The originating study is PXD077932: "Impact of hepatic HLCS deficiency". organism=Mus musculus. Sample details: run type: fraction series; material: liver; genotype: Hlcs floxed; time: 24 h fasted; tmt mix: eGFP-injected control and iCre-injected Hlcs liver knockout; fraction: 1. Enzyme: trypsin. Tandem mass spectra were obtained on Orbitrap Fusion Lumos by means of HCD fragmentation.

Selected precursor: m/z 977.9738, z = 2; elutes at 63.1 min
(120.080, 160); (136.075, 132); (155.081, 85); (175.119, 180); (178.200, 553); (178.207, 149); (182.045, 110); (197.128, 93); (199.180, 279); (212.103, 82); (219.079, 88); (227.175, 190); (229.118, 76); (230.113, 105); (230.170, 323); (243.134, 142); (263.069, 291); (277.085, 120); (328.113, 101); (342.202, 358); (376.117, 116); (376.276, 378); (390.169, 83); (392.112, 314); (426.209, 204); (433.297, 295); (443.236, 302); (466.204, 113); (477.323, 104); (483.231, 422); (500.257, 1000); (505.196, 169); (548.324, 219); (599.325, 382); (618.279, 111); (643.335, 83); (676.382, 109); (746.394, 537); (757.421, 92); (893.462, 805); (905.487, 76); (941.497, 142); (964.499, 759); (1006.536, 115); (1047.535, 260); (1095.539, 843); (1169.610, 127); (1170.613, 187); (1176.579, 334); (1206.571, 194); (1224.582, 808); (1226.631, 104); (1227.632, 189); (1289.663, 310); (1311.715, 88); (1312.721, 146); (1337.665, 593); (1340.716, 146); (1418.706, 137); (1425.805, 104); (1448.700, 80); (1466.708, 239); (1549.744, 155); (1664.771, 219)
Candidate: LLDM(ox)ELEMAFFVGPGNR, 0.99
Mods: oxidation on M4; Formula: C87H135N21O26S2; Calculated mass: 1953.9329 Da; Error: +0.1 ppm; Explained intensity: 64%; Bond coverage: 13 of 16; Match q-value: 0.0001; Observed mass: 1953.933 Da; Stretches of unproven order: P14-N16
Ion assignments: y1 = 175.119 | y4 = 443.236 | y5 = 500.257 | y6 = 599.325 | y7 = 746.394 | y8 = 893.462 | y9 = 964.499 | y10 = 1095.539 | y11 = 1224.582 | y12 = 1337.665 | y13 = 1466.708 | b2 = 227.175 | b3 = 342.202 | b5 = 618.279 | y4-17 = 426.209 | y5-17 = 483.231 | y11-18 = 1206.571 | y13-18 = 1448.700 | y14-64 = 1549.744 | y15-64 = 1664.771 | a2 = 199.180 | GP internal = 155.081 | GPG internal = 212.103 | LD internal = 229.118 | EL internal = 243.134 | DM(ox) internal = 263.069 | M(ox)E internal = 277.085 | M(ox)EL internal = 390.169 | DM(ox)E internal = 392.112 | LDM(ox)E internal = 505.196 | imm F = 120.080